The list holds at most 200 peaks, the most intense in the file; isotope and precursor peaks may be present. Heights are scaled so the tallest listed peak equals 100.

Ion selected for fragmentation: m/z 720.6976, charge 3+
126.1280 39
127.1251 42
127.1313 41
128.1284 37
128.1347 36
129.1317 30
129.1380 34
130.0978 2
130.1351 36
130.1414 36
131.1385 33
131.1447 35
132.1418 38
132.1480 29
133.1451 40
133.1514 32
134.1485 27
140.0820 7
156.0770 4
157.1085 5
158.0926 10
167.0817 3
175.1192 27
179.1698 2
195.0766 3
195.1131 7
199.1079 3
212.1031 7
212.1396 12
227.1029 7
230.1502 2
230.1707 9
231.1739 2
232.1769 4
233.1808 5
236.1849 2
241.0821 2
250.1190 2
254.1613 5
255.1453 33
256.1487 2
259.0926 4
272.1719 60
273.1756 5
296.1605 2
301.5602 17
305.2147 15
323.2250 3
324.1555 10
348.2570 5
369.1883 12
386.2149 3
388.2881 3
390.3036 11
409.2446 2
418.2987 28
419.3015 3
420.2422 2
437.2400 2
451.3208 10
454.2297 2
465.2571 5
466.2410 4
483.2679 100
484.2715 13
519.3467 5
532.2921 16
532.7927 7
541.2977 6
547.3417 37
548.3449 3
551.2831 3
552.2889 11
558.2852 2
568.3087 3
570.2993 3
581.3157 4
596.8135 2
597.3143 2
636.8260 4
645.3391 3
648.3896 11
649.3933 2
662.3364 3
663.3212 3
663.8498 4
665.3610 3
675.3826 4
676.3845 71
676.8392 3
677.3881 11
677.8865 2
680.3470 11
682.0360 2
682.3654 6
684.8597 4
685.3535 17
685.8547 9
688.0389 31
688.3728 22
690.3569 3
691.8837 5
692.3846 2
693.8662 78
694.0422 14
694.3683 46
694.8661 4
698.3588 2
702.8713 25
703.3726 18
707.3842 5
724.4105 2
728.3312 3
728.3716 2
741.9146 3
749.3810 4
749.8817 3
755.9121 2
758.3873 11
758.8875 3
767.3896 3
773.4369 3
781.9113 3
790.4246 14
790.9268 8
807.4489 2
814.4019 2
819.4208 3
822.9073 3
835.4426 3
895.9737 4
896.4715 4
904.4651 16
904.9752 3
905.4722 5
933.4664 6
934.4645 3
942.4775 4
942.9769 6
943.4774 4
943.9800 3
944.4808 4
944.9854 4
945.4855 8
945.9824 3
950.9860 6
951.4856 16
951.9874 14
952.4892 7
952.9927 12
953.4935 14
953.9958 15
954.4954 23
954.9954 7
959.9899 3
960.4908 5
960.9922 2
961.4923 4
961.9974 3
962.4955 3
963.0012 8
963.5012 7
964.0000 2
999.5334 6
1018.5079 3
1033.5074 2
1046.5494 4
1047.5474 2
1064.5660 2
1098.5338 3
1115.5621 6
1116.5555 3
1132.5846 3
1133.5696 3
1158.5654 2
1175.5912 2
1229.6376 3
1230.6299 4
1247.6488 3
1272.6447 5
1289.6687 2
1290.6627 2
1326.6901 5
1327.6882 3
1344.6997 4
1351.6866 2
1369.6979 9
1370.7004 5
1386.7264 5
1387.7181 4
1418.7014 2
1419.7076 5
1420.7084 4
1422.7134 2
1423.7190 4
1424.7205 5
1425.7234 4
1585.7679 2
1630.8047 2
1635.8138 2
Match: [TMTpro]-LEEPPELNRQS[Phospho]PNPR
Probability correct: 99%
PTMs: a TMTpro tag on the N-terminus and phosphorylation on S11; Mass error: +0.6 ppm; Explained intensity: 70%; Bond coverage: 11 of 14; Protein: Interferon regulatory factor 2-binding protein 2 (Irf2bp2, E9Q1P8); Position in protein: 159-173; Organism: Mus musculus
Fragment annotation: 126.1280 (reporter), 127.1251 (reporter), 127.1313 (reporter), 128.1284 (reporter), 128.1347 (reporter), 129.1317 (reporter), 129.1380 (reporter), 130.1351 (reporter), 130.1414 (reporter), 131.1385 (reporter), 131.1447 (reporter), 132.1418 (reporter), 132.1480 (reporter), 133.1451 (reporter), 133.1514 (reporter), 134.1485 (reporter), 157.1085 (y1-18), 158.0926 (y1-17), 175.1192 (y1), 195.1131 (int PP), 199.1079 (int EP-28), 212.1031 (int PN), 227.1029 (int EP), 241.0821 (int EE-18), 254.1613 (y2-18), 255.1453 (y2-17), 256.1487 (y2-17 iso1), 259.0926 (int EE), 272.1719 (y2), 273.1756 (y2 iso1), 305.2147 (cleaved tag), 324.1555 (int EPP), 369.1883 (y3-17), 386.2149 (y3), 390.3036 (a1), 418.2987 (b1), 419.3015 (b1 iso1), 437.2400 (int PPEL), 454.2297 (int PELN), 465.2571 (y4-18), 466.2410 (y4-17), 483.2679 (y4), 484.2715 (y4 iso1), 519.3467 (a2), 532.2921 (y9-98^2), 532.7927 (y9-98^2 iso1), 547.3417 (b2), 548.3449 (b2 iso1), 551.2831 (int PPELN), 552.2889 (y5-98), 596.8135 (y10-98^2), 597.3143 (y10-98^2 iso1), 645.3391 (y11-98^2), 648.3896 (a3), 649.3933 (a3 iso1), 676.3845 (b3), 677.3881 (b3 iso1), 680.3470 (y6-98), 688.0389 (precursor-98^3), 688.3728 (precursor-98^3 iso1), 691.8837 (b9^2), 692.3846 (b9^2 iso1), 693.8662 (y12-98^2), 694.3683 (y12-98^2 iso1), 694.8661 (y12-98^2 iso2), 707.3842 (int PPELNR), 755.9121 (b10^2), 758.3873 (y13-98^2), 758.8875 (y13-98^2 iso1), 773.4369 (b4), 790.4246 (b11-98^2), 790.9268 (b11-98^2 iso1), 822.9073 (y14-98^2), 895.9737 (b13-98^2), 896.4715 (b13-98^2 iso1), 999.5334 (b6), 1289.6687 (y11-98), 1290.6627 (y11-98 iso1), 1386.7264 (y12-98), 1387.7181 (y12-98 iso1)

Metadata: The biological material was derived from Mus musculus. The sample: material: brain. Proteins were cut into peptides with trypsin. Acquired on Q Exactive HF with HCD.